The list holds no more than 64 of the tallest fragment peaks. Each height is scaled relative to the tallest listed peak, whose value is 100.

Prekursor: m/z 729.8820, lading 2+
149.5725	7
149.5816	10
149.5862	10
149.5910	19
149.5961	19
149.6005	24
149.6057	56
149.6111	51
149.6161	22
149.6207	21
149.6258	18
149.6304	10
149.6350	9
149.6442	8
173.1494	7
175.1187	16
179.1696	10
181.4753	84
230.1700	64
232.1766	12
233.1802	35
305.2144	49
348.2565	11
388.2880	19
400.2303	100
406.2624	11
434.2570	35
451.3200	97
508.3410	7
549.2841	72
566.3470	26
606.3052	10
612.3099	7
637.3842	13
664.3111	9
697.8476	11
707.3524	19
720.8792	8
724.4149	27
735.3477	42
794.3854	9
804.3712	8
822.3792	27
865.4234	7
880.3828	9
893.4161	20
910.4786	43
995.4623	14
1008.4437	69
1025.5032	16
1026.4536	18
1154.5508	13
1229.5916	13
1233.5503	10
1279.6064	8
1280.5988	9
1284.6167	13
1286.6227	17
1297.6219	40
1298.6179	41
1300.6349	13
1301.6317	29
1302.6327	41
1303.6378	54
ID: [+304.2071]-EDGESADK[+304.2071], probability 99%
Mods: a TMTpro tag on the N-terminus and a TMTpro tag on K8
Molecular formula: C48[13C]14H101N11[15N]4O24
Calculated mass: 1457.7495 Da
Precursor error: -0.0 ppm
Intensity explained: 37%
Protein: Breakpoint cluster region protein (Bcr, Q6PAJ1)
Position in protein: 988-995
Organism: Mus musculus
Measured neutral mass: 1457.749 Da
Residues whose order the peaks leave open: none
Assignments: tag ion at 305.21; a1 at 406.26; b1 at 434.26; y1 at 451.32; b2 at 549.28; y2 at 566.35; b3 at 606.31; y3 at 637.38; a4 at 707.35; prec-H2O++ at 720.88; y4 at 724.41; b4 at 735.35; a5 at 794.39; b5-H2O at 804.37; b5 at 822.38; a6 at 865.42; b6 at 893.42; y6 at 910.48; b7 at 1008.44; y7 at 1025.50

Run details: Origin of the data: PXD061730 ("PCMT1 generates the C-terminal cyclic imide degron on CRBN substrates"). The study covers Homo sapiens and Mus musculus. Sample details: run type: fraction series; material: hippocampus; tmt channels: wild type and Crbn knockout mice (4 each); fraction: 14. Digestion enzyme: trypsin. The measurements used Orbitrap Eclipse as the mass spectrometer and HCD for fragmentation.